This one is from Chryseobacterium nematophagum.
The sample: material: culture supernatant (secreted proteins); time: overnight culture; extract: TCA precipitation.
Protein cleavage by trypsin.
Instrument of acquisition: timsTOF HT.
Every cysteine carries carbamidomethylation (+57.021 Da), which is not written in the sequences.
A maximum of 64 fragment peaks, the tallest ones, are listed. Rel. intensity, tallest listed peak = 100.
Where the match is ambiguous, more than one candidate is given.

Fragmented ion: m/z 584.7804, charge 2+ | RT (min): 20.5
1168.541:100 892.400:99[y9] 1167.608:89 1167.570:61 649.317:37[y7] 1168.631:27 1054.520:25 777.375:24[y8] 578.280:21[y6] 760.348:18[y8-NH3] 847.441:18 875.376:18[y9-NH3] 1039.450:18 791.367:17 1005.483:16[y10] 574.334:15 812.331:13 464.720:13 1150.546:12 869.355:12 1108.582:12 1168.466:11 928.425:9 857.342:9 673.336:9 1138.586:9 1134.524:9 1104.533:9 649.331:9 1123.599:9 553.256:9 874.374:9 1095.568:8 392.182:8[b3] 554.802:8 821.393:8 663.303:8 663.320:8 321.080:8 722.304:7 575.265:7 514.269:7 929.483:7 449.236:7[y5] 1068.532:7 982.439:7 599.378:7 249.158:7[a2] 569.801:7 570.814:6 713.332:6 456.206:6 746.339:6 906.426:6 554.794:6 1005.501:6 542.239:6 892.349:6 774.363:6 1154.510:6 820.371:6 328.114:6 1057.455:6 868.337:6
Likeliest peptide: YLDQAESSAGK
Est. probability: 99%
PTMs: none
Monoisotopic mass: 1167.5408 Da
Intensity explained: 26%
Backbone bonds with an ion: 6 of 10
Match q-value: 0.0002